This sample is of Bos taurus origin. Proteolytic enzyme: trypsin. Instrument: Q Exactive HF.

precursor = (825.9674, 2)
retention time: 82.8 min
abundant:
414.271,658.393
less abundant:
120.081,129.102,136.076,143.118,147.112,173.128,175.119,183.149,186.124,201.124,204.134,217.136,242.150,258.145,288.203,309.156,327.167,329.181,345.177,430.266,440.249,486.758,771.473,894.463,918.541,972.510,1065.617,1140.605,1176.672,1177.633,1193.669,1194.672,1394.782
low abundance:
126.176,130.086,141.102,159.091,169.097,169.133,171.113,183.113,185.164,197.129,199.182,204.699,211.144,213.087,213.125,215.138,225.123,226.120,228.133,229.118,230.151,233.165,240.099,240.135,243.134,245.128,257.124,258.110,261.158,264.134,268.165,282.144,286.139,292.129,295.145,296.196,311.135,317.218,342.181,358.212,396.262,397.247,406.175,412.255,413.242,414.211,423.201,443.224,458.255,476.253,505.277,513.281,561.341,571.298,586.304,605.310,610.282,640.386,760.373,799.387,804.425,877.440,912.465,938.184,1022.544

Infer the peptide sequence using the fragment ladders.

At charge 2+, a precursor m/z of 825.9674 gives a neutral mass of 1649.920 Da.

The y ions, taken from the C-terminus, build up from water plus a proton (19.018):
y1 147.112: +128.094 = K
y2 204.134: +57.022 = G
y3 317.218: +113.084 = L/I
y4 414.271: +97.053 = P
y5 561.341: +147.070 = F
y6 658.393: +97.052 = P
y7 771.473: +113.080 = L/I
y8 918.541: +147.068 = F
y9 1065.617: +147.076 = F
y10 1193.669: +128.052 = Q
Intact peptide (MH+) less the final y ion: 457.26 = a gap that this step does not resolve

b ions in order from the N-terminus, measured from a proton (1.007):
b? 258.145: +257.138 = possibly E + K, or R + T
b? 345.177: +87.032 = S
b? 458.255: +113.078 = L/I

Combined: {257.138}SLQFFLPFPLGK. These steps give only the mass of each gap. L is written for L/I.

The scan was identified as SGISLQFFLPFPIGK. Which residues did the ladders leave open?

257.138 Da is SGI, whose residues add up to 257.138.
Its calculated mass is 1649.918 Da, and the precursor gives 1649.920.

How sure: 98%
Peak labels: {"147.112": "y1", "204.134": "y2", "317.218": "y3", "414.271": "y4", "561.341": "y5", "658.393": "y6", "771.473": "y7", "918.541": "y8", "1065.617": "y9", "1193.669": "y10", "258.145": "b3", "345.177": "b4", "458.255": "b5", "129.102": "y1-18", "130.086": "y1-17", "186.124": "y2-18", "396.262": "y4-18", "397.247": "y4-17", "240.135": "b3-18", "327.167": "b4-18", "440.249": "b5-18", "230.151": "a3", "430.266": "a5", "143.118": "internal GI-28", "171.113": "internal GI", "173.128": "internal IS-28", "183.113": "internal IS-18", "183.149": "internal LP-28", "201.124": "internal IS", "211.144": "internal LP", "217.136": "internal PF-28", "233.165": "internal FL-28", "242.150": "internal LQ", "245.128": "internal PF", "261.158": "internal FL", "268.165": "internal PIG", "295.145": "internal FF", "329.181": "internal SLQ", "342.181": "internal PFP", "358.212": "internal FLP", "423.201": "internal QFF", "476.253": "internal SLQF", "505.277": "internal FFLP", "120.081": "immonium F", "1194.672": "y10 isotope"}